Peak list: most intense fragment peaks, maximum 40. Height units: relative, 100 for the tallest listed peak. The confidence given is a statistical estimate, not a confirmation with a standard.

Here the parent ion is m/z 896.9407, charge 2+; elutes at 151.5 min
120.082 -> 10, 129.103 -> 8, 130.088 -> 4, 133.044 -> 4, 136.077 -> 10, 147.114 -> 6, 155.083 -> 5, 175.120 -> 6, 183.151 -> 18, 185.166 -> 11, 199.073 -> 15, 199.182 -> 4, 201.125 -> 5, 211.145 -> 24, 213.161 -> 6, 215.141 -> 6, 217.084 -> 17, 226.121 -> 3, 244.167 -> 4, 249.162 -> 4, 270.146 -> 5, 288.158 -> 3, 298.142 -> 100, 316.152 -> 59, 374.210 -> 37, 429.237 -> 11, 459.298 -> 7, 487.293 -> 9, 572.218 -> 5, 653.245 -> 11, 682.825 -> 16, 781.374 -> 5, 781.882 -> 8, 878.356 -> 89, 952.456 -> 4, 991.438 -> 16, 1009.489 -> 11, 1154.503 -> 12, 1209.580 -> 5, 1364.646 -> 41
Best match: DTVIPLYIPQC[+57.0215]GEC[+57.0215]K
P(correct): 99%
Modified residues: carbamidomethylation on C11 and carbamidomethylation on C14; Formula: C78H125N19O25S2; Monoisotopic mass: 1791.8535 Da; Backbone bonds with an ion: 8 of 14; Species: Homo sapiens; Observed mass: 1791.867 Da; Residues the ladder does not order: D1-T2, P5-L6, P9-Q10, C11-C14
Peaks accounted for: 147.114 [y1], 653.245 [y5], 878.356 [y7], 991.438 [y8], 1154.503 [y9], 1364.646 [y11], 682.825 [y11^2], 217.084 [b2], 316.152 [b3], 429.237 [b4], 129.103 [y1-H2O], 130.088 [y1-NH3], 199.073 [b2-H2O], 298.142 [b3-H2O], 288.158 [a3], 183.151 [internal-IP-CO], 185.166 [internal-VI-CO], 201.125 [internal-TV], 211.145 [internal-IP], 213.161 [internal-VI], 226.121 [internal-PQ], 374.210 [internal-PLY], 487.293 [internal-IPLY], 572.218 [internal-PQC[+57.0215]GE], 133.044 [imm. C(cam)], 136.077 [imm. Y]

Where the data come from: The sample is from Homo sapiens. Recorded for this sample: method: Q Exactive, LC-MS/MS. Fragmentation used: HCD.